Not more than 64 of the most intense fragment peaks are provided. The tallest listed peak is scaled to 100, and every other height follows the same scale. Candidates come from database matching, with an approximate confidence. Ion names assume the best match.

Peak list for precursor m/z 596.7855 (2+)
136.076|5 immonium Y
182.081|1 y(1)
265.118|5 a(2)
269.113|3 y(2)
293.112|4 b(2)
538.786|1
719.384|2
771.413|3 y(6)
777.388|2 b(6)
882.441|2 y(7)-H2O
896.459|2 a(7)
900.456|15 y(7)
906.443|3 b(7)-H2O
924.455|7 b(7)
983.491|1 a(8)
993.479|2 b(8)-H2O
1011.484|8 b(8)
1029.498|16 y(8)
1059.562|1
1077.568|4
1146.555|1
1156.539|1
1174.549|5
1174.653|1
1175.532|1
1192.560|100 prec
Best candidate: YEEARKFSY
Conf.: almost certain, 99%
Molecular formula: C55H77N13O17; Precursor error: +0.3 ppm; Intensity explained: 90%; Bonds covered: 6 of 8; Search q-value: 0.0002; Residues whose order the peaks leave open: A4-K6

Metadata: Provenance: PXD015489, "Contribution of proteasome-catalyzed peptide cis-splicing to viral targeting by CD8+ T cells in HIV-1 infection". Organism of origin: Homo sapiens. Experimental condition: strain: C8166; material: T cell line cells; treatment: HIV-1 IIIB infection; extract: HLA class I-bound peptides (W6/32 immunoprecipitation). The peptides were measured without protease digestion. The experiment used Orbitrap Fusion Lumos as its mass spectrometer.